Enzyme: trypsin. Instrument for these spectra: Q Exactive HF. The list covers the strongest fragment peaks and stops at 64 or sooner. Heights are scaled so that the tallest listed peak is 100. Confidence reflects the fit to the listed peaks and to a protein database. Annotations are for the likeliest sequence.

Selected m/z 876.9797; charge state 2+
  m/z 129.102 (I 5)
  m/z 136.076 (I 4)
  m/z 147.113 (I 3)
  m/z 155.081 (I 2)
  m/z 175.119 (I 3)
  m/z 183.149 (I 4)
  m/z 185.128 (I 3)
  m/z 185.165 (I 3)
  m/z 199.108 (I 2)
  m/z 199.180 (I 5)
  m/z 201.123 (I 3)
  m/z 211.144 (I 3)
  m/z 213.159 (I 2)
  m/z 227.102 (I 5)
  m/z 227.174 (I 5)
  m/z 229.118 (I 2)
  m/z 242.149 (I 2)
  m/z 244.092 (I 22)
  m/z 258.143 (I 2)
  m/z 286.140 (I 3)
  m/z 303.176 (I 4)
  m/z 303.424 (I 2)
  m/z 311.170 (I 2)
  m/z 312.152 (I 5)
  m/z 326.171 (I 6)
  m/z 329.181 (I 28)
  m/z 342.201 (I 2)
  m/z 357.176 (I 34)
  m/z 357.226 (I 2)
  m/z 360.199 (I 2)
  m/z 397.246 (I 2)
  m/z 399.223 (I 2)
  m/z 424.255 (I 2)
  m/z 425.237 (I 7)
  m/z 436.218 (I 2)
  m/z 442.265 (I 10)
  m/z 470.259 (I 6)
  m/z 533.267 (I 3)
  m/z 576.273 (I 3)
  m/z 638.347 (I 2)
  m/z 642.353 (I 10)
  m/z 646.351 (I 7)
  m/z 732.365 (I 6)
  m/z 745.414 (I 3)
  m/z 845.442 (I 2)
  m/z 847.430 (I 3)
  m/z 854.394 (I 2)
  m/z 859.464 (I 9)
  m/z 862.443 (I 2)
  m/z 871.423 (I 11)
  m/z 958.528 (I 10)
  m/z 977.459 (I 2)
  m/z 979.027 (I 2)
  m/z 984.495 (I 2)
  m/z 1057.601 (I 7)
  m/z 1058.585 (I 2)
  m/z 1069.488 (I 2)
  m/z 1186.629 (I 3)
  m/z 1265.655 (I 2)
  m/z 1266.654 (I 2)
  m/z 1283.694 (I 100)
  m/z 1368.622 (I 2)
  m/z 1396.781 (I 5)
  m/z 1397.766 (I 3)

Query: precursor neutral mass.
1751.945 Da. Working: subtract the proton mass 1.00728 from the m/z, then multiply by 2.

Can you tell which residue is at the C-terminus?
R (arginine).

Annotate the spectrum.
{"1283.694": "y11", "357.176": "b4", "329.181": "a4", "244.092": "b3", "442.265": "a5", "642.353": "y11^2", "958.528": "y8", "859.464": "y7", "425.237": "PEVV internal", "1057.601": "y9", "646.351": "y5", "326.171": "PEV internal", "470.259": "b5", "227.102": "PE internal", "1396.781": "y12", "227.174": "II internal", "199.180": "II-CO internal", "303.176": "y2", "183.149": "IP-CO internal", "201.123": "DI-CO internal", "185.165": "VL-CO internal", "286.140": "GDI internal", "175.119": "y1", "533.267": "y4", "1186.629": "y10", "211.144": "IP internal", "745.414": "y6", "1266.654": "y11-NH3", "213.159": "VL internal", "229.118": "DI internal", "399.223": "GDII internal", "199.108": "PE-CO internal", "342.201": "DII internal", "638.347": "PEVVNV internal"}

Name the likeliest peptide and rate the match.
AGDIIPEVVNVLTEQR - high

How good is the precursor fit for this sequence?
The error is +1.8 ppm, given a calculated m/z of 876.9782.

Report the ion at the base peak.
That's y11 at m/z 1283.694, in other words the last 11 residues (PEVVNVLTEQR), charge 1+.